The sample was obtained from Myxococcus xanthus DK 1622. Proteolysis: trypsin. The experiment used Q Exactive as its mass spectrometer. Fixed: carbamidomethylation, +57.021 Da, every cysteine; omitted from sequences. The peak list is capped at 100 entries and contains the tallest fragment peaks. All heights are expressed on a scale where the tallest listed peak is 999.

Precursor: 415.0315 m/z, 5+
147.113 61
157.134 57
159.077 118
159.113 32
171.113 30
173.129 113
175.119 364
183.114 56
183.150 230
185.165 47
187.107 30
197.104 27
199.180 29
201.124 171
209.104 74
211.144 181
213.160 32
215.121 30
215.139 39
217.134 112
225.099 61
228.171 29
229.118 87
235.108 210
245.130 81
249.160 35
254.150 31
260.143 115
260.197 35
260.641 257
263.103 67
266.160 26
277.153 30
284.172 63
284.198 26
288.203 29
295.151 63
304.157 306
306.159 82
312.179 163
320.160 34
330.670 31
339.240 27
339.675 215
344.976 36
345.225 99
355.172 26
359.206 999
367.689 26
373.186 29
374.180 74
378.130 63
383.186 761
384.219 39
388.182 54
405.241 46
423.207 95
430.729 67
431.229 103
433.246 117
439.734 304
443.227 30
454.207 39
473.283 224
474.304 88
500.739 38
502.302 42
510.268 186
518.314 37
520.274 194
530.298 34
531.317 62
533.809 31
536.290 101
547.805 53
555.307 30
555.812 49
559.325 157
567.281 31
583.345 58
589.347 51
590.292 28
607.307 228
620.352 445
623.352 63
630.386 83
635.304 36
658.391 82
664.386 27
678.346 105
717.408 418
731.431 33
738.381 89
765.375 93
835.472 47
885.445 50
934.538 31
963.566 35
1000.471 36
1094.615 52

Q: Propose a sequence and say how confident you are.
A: MKYLKPLYGVLSASHAHR
Match confidence: 99%

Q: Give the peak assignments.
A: 175.12 -> y1 | 304.16 -> y5++ | 439.73 -> y8++ | 260.64 -> y4++ | 607.31 -> y5 | 339.68 -> y6++ | 520.27 -> y4 | 312.18 -> y2 | 433.25 -> int LYGV | 260.14 -> b2 | 678.35 -> y6 | 431.23 -> int PLYG | 536.29 -> b4 | 423.21 -> b3 | 765.38 -> y7 | 430.73 -> y8-H2O++ | 295.15 -> y2-NH3 | 547.81 -> b9++ | 1094.62 -> b9 | 502.30 -> int YLKP | 530.30 -> int PLYGV | 320.16 -> int YGV | 330.67 -> y6-H2O++ | 664.39 -> b5 | 339.24 -> int LKP

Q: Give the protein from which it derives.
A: Aminopeptidase N (MXAN_5137, Q1D232), residues 538 to 555.

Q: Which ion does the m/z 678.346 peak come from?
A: The peak at m/z 678.346 comes from y6, that is, the last 6 residues (ASHAHR), charge 1+.